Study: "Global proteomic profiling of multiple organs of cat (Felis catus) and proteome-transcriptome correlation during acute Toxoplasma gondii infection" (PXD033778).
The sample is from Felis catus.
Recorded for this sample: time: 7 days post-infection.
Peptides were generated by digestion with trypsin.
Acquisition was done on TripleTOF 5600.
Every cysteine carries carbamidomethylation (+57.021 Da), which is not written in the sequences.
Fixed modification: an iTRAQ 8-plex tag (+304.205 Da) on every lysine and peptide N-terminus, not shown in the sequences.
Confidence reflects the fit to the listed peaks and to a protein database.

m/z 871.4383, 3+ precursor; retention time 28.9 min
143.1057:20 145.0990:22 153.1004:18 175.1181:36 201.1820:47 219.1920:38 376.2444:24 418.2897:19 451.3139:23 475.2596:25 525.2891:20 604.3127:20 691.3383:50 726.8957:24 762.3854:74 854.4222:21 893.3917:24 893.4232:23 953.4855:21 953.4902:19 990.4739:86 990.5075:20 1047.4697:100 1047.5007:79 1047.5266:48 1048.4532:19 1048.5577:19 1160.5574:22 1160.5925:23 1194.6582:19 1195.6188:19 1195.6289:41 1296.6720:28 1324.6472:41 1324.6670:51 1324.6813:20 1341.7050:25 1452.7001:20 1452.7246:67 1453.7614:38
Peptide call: AYREELEEQLGPMASETQAR (confidence 99%)
PTMs: only the fixed ones | Mass error: +2.9 ppm | Bond coverage: 13 of 19 | Protein match: Apolipoprotein E (NOP53, A0ABI7Y5R7) | Location: 304-323 | Protein's organism: Felis catus | Measured neutral mass: 2611.293 Da | Order not shown by the fragments: Y2-E5, L6-E7, T17-A19
Fragment matches: 175.1181 -> y(1), 376.2444 -> b(1), 475.2596 -> y(4), 525.2891 -> b(6)-NH3++, 604.3127 -> y(5), 691.3383 -> y(6), 762.3854 -> y(7), 893.4232 -> y(8), 953.4902 -> b(5), 990.4739 -> y(9), 1047.5007 -> y(10), 1048.5577 -> b(6)-H2O, 1160.5574 -> y(11), 1195.6289 -> b(7), 1296.6720 -> a(8), 1324.6670 -> b(8), 1452.7246 -> b(9)